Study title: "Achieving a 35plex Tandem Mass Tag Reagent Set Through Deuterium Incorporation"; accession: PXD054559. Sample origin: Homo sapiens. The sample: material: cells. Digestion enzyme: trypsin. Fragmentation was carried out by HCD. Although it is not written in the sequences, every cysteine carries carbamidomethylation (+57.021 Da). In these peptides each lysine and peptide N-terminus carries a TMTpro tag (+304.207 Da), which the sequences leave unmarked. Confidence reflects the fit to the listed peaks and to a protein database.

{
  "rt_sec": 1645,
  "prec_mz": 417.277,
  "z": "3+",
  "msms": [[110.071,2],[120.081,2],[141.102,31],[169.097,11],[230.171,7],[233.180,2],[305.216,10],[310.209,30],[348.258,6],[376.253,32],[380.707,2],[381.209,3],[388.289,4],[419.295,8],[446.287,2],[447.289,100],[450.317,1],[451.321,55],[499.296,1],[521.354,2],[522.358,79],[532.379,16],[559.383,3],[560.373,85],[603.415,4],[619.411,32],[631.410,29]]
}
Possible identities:
#1 AALAPAK 99%
Modified residues: only the fixed ones; Molecular formula: C45[13C]14H102N10[15N]4O14; Calculated monoisotopic mass: 1248.8051 Da; Explained intensity: 94%; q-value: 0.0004; Protein match: Treacle protein (TCOF1, Q13428); Protein's organism: Homo sapiens
Fragment matches: 447.289 b2, 560.373 b3, 522.358 y2, 451.321 y1, 619.411 y3, 376.253 b1, 141.102 internal AP-28, 310.209 y3^2, 631.410 b4, 532.379 a3, 169.097 internal AP, 305.216 tag ion, 419.295 a2, 348.258 a1, 603.415 a4